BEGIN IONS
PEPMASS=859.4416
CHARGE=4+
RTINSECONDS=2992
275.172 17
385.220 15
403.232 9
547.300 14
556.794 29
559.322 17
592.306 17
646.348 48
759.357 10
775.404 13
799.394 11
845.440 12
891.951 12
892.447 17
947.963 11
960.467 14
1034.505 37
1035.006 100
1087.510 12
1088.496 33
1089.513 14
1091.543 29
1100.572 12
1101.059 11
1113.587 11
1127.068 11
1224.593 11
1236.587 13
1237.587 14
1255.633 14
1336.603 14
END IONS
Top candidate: GKPAPDSFLAGAAALGVEPAHAAVFEDAQSGVQAGK (confidence 0.90)
Mods: none; Formula: C152H236N42O49; Precursor error: +3.1 ppm; Share of listed intensity explained: 53%; Bond coverage: 12 of 35; Observed mass: 3433.737 Da
Explained peaks: 275.172 = y3 +AGK; 403.232 = y4 +Q; 559.322 = y6 +GV; 646.348 = y7 +S; 845.440 = y9 +AQ; 960.467 = y10 +D; 1089.513 = y11 +E; 1236.587 = y12 +F; 891.951 = y18++; 1034.505 = y21++ +GVE; 556.794 = b12++; 592.306 = b13++ +A; 385.220 = y4-H2O; 799.394 = y16-NH3++; 947.963 = y19-NH3++; 547.300 = PAHAAV internal; 892.447 = y18++ M+1; 1237.587 = y12 M+1

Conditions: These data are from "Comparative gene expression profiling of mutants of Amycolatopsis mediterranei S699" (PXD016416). Sample organism: Amycolatopsis mediterranei S699. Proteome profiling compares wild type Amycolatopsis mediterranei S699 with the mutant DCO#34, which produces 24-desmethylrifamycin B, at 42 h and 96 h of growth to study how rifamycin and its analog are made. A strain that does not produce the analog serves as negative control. For digestion, trypsin was used. Recorded on Q Exactive.